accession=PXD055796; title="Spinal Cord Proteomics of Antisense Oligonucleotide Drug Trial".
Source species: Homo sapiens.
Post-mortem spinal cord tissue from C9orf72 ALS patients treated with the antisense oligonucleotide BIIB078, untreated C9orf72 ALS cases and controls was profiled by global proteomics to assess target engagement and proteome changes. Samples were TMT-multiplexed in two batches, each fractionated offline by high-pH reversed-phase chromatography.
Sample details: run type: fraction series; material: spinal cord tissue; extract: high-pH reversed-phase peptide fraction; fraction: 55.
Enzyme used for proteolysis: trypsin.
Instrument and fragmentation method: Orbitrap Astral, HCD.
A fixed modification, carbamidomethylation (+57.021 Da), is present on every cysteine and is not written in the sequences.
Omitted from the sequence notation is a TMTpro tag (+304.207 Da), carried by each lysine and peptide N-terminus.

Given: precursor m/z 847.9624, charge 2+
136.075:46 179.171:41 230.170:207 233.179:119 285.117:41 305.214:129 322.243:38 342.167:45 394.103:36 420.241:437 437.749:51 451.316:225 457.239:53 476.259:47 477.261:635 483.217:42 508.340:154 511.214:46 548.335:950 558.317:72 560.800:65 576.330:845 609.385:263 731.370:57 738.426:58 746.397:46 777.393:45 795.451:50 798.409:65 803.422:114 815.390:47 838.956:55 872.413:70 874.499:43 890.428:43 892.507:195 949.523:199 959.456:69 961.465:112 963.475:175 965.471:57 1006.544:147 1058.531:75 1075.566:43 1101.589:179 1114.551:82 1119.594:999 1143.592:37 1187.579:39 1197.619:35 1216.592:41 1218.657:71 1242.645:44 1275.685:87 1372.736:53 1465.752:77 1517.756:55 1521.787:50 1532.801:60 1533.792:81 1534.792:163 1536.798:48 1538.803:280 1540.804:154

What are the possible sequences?
DGVP(+15.99)GGPGETGK
Estimated probability: 90%

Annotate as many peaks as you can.
ion	m/z
y1	451.316
y2	508.340
y3	609.385
y4	738.426
y5	795.451
y6	892.507
y7	949.523
y8	1006.544
y9	1119.594
y10	1218.657
y11	1275.685
b1	420.241
b2	477.261
b3	576.330
b5	746.397
b6	803.422
b10	1187.579
y6-18	874.499
y6-18^2	437.749
y9-18	1101.589
b3-18	558.317
a3	548.335
prec-18^2	838.956
int P(+15.99)GGPGE	511.214
cleaved tag	305.214

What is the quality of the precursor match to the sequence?
The theoretical m/z is 847.9639, which gives an error of -1.7 ppm.

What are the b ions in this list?
b1, b2, b3, b5, b6 and b10.

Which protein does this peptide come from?
Collagen alpha-3(VI) chain (COL6A3, P12111), residues 2185 to 2196.

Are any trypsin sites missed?
Zero missed sites.